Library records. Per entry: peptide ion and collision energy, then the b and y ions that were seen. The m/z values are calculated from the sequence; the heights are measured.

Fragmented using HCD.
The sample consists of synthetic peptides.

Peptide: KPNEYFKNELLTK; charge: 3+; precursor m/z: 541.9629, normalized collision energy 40
[147.113, 100] y1
[226.155, 35] b2
[248.160, 81] y2
[340.198, 8] b3
[361.245, 30] y3
[469.241, 20] b4
[474.329, 17] y4
[511.259, 9] b8 2+
[603.371, 12] y5
[632.304, 32] b5
[699.867, 8] y11 2+
[717.414, 40] y6
[748.393, 17] y12 2+
[779.372, 31] b6
[845.509, 20] y7
[907.467, 9] b7
[992.578, 14] y8
[1284.683, 6] y10

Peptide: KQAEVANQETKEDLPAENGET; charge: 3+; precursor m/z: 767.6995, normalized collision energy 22
[120.066, 7] y1
[249.108, 4] y2
[420.173, 1] y4
[435.227, 2] b8 2+
[457.241, 2] b4
[499.749, 2] b9 2+
[556.309, 4] b5
[614.320, 1] b11 2+
[627.346, 3] b6
[678.841, 4] b12 2+
[717.305, 7] y7
[736.355, 14] b13 2+
[741.389, 2] b7
[792.897, 100] b14 2+
[841.423, 6] b15 2+
[869.448, 3] b8
[876.942, 34] b16 2+
[941.463, 53] b17 2+
[998.485, 4] b18 2+
[998.490, 4] b9
[1026.995, 2] b19 2+
[1091.517, 3] b20 2+
[1099.538, 3] b10

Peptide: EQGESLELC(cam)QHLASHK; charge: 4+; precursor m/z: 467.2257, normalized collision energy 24
[147.113, 16] y1
[258.108, 8] b2
[315.130, 2] b3
[346.696, 3] y6 2+
[365.191, 10] y9 3+
[371.204, 2] y3
[410.725, 5] y7 2+
[442.241, 5] y4
[444.173, 4] b4
[490.740, 45] y8 2+
[531.205, 27] b5
[547.282, 100] y9 2+
[555.325, 4] y5
[611.803, 93] y10 2+
[644.289, 11] b6
[668.346, 5] y11 2+
[692.384, 7] y6
[711.862, 2] y12 2+
[773.331, 4] b7
[820.442, 7] y7
[980.473, 2] y8

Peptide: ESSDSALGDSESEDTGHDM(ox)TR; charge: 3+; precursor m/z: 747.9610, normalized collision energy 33
[175.119, 10] y1
[212.105, 2] y3 2+
[217.082, 25] b2
[276.167, 6] y2
[304.114, 6] b3
[338.148, 2] y5 2+
[417.182, 7] y7 2+
[419.141, 7] b4
[423.202, 18] y3
[474.696, 6] y8 2+
[506.173, 4] b5
[538.229, 24] y4
[539.217, 8] y9 2+
[577.210, 7] b6
[582.733, 23] y10 2+
[647.254, 7] y11 2+
[675.288, 14] y5
[690.294, 3] b7
[690.770, 37] y12 2+
[732.309, 28] y6
[748.284, 24] y13 2+
[776.794, 100] y14 2+
[833.336, 85] y15 2+
[833.357, 85] y7
[868.855, 17] y16 2+
[912.371, 12] y17 2+
[948.384, 22] y8
[949.375, 10] b10
[969.885, 5] y18 2+
[1077.427, 11] y9
[1078.417, 6] b11
[1164.459, 22] y10
[1165.449, 13] b12
[1293.501, 5] y11
[1294.492, 3] b13
[1380.533, 7] y12
[1495.560, 2] y13
[1552.582, 6] y14

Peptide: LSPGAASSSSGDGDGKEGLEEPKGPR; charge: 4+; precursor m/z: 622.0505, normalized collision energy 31
[175.119, 4] y1
[201.123, 61] b2
[272.172, 3] y2
[277.674, 76] y5 2+
[329.193, 19] y3
[342.195, 8] y6 2+
[406.717, 4] y7 2+
[413.895, 3] y11 3+
[426.235, 5] b5
[432.902, 40] y12 3+
[457.288, 9] y4
[463.259, 2] y8 2+
[490.251, 52] y14 3+
[491.769, 14] y9 2+
[497.272, 3] b6
[528.594, 8] y15 3+
[547.601, 22] y16 3+
[554.341, 55] y5
[556.291, 28] y10 2+
[576.611, 30] y17 3+
[605.622, 37] y18 3+
[620.338, 7] y11 2+
[634.633, 51] y19 3+
[648.849, 41] y12 2+
[663.643, 100] y20 3+
[683.383, 10] y6
[687.322, 68] y21 3+
[706.362, 13] y13 2+
[711.001, 29] y22 3+
[730.009, 67] y23 3+
[734.873, 40] y14 2+
[762.359, 99] y24 3+
[791.370, 14] y25 3+
[792.387, 24] y15 2+
[812.426, 15] y7
[820.897, 45] y16 2+
[864.413, 42] y17 2+
[907.929, 33] y18 2+
[951.445, 27] y19 2+
[982.532, 10] y9
[994.961, 27] y20 2+
[1030.480, 15] y21 2+
[1065.999, 4] y22 2+
[1094.509, 9] y23 2+
[1111.574, 9] y10

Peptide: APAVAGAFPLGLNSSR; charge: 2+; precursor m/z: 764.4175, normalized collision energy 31
[169.097, 47] b2
[175.119, 3] y1
[240.134, 65] b3
[262.151, 1] y2
[339.203, 44] b4
[349.183, 3] y3
[410.240, 12] b5
[422.238, 6] y8 2+
[463.226, 5] y4
[467.261, 14] b6
[495.772, 2] y9 2+
[538.298, 13] b7
[576.310, 2] y5
[633.331, 10] y6
[644.854, 1] y13 2+
[685.367, 6] b8
[728.899, 3] y15 2+
[746.416, 4] y7
[843.468, 95] y8
[895.504, 1] b10
[990.537, 45] y9
[1061.574, 20] y10
[1118.595, 88] y11
[1189.632, 100] y12
[1288.701, 19] y13
[1359.738, 18] y14
[1456.791, 1] y15

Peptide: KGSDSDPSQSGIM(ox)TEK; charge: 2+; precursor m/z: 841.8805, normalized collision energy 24
[147.113, 7] y1
[276.155, 4] y2
[377.203, 6] y3
[388.183, 19] b4
[475.215, 4] b5
[524.238, 10] y4
[547.263, 2] y10 2+
[590.242, 100] b6
[637.323, 2] y5
[694.344, 3] y6
[704.306, 2] b14 2+
[749.322, 2] y14 2+
[768.828, 4] b15 2+
[777.833, 12] y15 2+
[781.376, 6] y7
[902.385, 5] b9
[989.417, 4] b10
[1093.519, 91] y10
[1159.523, 9] b12
[1208.546, 5] y11
[1295.578, 17] y12
[1306.558, 6] b13
[1407.606, 2] b14
[1410.605, 2] y13
[1536.648, 7] b15
[1554.659, 8] y15

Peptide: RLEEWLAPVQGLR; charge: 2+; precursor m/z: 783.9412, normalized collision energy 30
[175.119, 68] y1
[270.192, 10] b2
[345.224, 9] y3
[399.235, 45] b3
[414.224, 3] b6 2+
[449.743, 4] b7 2+
[498.269, 3] b8 2+
[528.278, 58] b4
[640.343, 5] b11 2+
[669.404, 38] y6
[714.357, 13] b5
[740.441, 30] y7
[827.441, 26] b6
[853.525, 23] y8
[898.478, 100] b7
[1039.605, 69] y9
[1094.599, 28] b9
[1168.647, 36] y10
[1222.658, 20] b10
[1279.679, 13] b11
[1297.690, 17] y11
[1392.763, 29] b12
[1410.774, 34] y12

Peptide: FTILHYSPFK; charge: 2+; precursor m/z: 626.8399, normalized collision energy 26
[147.113, 27] y1
[249.123, 41] b2
[294.181, 7] y2
[362.207, 23] b3
[389.698, 21] y6 2+
[391.234, 32] y3
[431.727, 2] b7 2+
[446.240, 28] y7 2+
[475.292, 9] b4
[478.266, 33] y4
[480.253, 6] b8 2+
[502.782, 61] y8 2+
[553.306, 45] y9 2+
[612.350, 22] b5
[641.329, 51] y5
[775.414, 18] b6
[778.388, 100] y6
[862.446, 23] b7
[891.472, 71] y7
[959.499, 4] b8
[1004.556, 42] y8
[1105.604, 9] y9
[1106.567, 23] b9

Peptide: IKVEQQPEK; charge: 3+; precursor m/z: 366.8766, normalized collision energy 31
[147.113, 37] y1
[187.108, 15] y3 2+
[242.186, 17] b2
[276.155, 24] y2
[299.682, 8] b5 2+
[341.255, 11] b3
[373.208, 100] y3
[470.297, 5] b4
[493.269, 9] y8 2+
[501.267, 3] y4
[598.356, 6] b5
[629.325, 4] y5
[726.414, 1] b6
[758.368, 11] y6
[857.436, 9] y7

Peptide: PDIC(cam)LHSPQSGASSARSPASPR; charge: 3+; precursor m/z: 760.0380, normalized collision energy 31
[175.119, 7] y1
[213.087, 21] b2
[326.171, 17] b3
[486.202, 15] b4
[508.268, 4] y10 2+
[599.286, 11] b5
[615.813, 6] y13 2+
[728.369, 89] y15 2+
[736.345, 15] b6
[771.885, 94] y16 2+
[823.377, 13] b7
[840.414, 100] y17 2+
[896.956, 30] y18 2+
[976.971, 20] y19 2+
[1003.971, 5] b20 2+
[1033.513, 4] y20 2+

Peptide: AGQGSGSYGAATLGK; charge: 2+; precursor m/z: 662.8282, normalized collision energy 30
[129.066, 36] b2
[147.113, 33] y1
[204.134, 85] y2
[257.124, 42] b3
[314.146, 21] b4
[317.218, 49] y3
[401.178, 8] b5
[418.266, 37] y4
[489.303, 28] y5
[560.340, 11] y6
[598.799, 15] y13 2+
[617.362, 64] y7
[780.425, 41] y8
[867.457, 36] y9
[924.479, 68] y10
[1011.511, 48] y11
[1068.532, 100] y12

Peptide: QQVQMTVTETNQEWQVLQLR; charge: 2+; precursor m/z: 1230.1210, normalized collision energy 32
[175.119, 48] y1
[257.124, 80] b2
[288.203, 44] y2
[356.193, 96] b3
[416.262, 76] y3
[484.251, 36] b4
[529.346, 100] y4
[615.292, 16] b5
[628.414, 58] y5
[716.340, 6] b6
[756.473, 63] y6
[815.408, 6] b7
[942.552, 75] y7
[1071.595, 47] y8
[1199.653, 30] y9
[1313.696, 35] y10
[1414.744, 55] y11
[1543.786, 30] y12
[1644.834, 67] y13
[1743.902, 17] y14
[1844.950, 12] y15